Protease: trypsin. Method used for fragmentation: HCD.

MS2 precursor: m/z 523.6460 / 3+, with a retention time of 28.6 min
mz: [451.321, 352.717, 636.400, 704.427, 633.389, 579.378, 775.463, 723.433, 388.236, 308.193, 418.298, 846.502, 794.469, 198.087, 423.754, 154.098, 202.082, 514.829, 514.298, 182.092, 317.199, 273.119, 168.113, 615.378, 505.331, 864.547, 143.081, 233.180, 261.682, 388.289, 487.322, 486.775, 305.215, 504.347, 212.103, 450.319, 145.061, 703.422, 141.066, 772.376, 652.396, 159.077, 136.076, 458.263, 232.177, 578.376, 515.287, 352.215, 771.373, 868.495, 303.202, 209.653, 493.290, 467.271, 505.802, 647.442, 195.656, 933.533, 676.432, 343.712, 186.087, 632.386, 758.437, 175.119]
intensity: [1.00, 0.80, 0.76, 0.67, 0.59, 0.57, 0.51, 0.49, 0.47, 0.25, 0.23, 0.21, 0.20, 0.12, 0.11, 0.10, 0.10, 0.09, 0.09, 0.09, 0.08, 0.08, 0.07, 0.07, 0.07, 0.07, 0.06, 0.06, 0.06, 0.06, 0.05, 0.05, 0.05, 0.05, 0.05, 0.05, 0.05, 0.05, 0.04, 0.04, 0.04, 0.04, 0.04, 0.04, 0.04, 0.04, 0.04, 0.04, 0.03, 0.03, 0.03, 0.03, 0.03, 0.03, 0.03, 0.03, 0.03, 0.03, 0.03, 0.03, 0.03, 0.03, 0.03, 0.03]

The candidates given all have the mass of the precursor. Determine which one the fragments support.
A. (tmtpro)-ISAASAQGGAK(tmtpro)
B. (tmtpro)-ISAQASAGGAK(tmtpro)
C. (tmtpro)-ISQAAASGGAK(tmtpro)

C
Matched b and y fragment ions: 7 for A, 10 for B and 13 for C.

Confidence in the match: confident
Fragment matches:
y1+	451.321
y4+	636.400
b4+	704.427
b3+	633.389
y3+	579.378
b5+	775.463
y5+	723.433
b1+	418.298
b6+	846.502
y6+	794.469
internal-SGG	202.082
internal-ASGG	273.119
b3-H2O+	615.378
b2+	505.331
internal-AA	143.081
y2++	261.682
b2-H2O+	487.322
cleaved tag	305.215
y2-H2O+	504.347
internal-SG	145.061
internal-AS-H2O	141.066
internal-AS	159.077
b7+	933.533
a4+	676.432
internal-GGA	186.087
b5-NH3+	758.437